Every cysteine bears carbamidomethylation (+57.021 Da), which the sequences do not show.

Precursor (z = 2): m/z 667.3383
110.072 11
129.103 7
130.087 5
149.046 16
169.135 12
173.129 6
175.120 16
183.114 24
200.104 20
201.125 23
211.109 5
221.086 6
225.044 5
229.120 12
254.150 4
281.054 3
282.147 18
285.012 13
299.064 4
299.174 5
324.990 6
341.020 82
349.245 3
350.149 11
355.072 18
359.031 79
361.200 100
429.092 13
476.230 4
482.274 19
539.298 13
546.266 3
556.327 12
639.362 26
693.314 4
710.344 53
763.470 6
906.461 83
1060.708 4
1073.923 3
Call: EVAQPVPHDWR
Confidence in the match: 0.99
Not ruled out: -
Modified residues: none; Precursor mass error: +3.4 ppm; Intensity explained: 48%; Bond coverage: 6 of 10; From protein: Thioredoxin reductase 2, mitochondrial (TXNRD2, Q9NNW7); Position in protein: 116-126; Protein's organism: Homo sapiens; Stretches of unproven order: E1-V2, A3-Q4, P5-V6, P7-H8
Identified fragments:
110.072 11 immonium H
129.103 7 none
130.087 5 none
149.046 16 none
169.135 12 none
173.129 6 none
175.120 16 y1
183.114 24 none
200.104 20 int. AQ
201.125 23 a2
211.109 5 b2-H2O
221.086 6 none
225.044 5 none
229.120 12 b2
254.150 4 none
281.054 3 none
282.147 18 b3-H2O
285.012 13 none
299.064 4 none
299.174 5 int. VAQ
324.990 6 none
341.020 82 none
349.245 3 none
350.149 11 int. PHD
355.072 18 none
359.031 79 none
361.200 100 y2
429.092 13 none
476.230 4 y3
482.274 19 none
539.298 13 none
546.266 3 none
556.327 12 none
639.362 26 none
693.314 4 y5-NH3
710.344 53 y5
763.470 6 none
906.461 83 y7
1060.708 4 none
1073.923 3 none

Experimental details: Origin (species): Homo sapiens. Precursor fragmentation: HCD.